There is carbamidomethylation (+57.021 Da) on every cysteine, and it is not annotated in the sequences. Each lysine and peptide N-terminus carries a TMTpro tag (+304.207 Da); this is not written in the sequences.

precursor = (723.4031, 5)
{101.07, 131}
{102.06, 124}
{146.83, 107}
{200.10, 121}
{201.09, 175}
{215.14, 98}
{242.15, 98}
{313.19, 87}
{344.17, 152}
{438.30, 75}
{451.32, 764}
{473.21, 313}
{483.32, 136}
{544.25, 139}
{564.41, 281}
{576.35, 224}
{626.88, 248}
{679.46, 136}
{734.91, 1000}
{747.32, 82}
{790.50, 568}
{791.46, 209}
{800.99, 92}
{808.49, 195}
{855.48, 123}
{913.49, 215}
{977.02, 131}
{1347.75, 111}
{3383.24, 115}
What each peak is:
- 451.32: y1
- 564.41: y2
- 483.32: b3++
- 576.35: b5++
- 626.88: b6++
- 734.91: b8++
- 791.46: b9++
- 855.48: b10++
- 200.10: internal QA
- 201.09: internal AE
- 242.15: internal LQ
- 101.07: Q immonium
- 102.06: E immonium
Sequence: KLDGETTDLQDQIAELQAQVDELK (0.90)
Modified residues: only the fixed ones; Elemental formula: C138[13C]21H265N33[15N]6O54; Theoretical neutral mass: 3611.9716 Da; Matched intensity: 58%; Cleavages seen: 8 of 23; Protein: Myosin-10 (Myh10, Q61879); Position in protein: 1059-1082; Residues whose order the peaks leave open: K1-D3, G4-E5, T7-D8, D11-E22

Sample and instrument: Sample species: Mus musculus. Experimental condition: material: medial prefrontal cortex. Peptides were generated by digestion with trypsin. These spectra were measured on Orbitrap Fusion Lumos.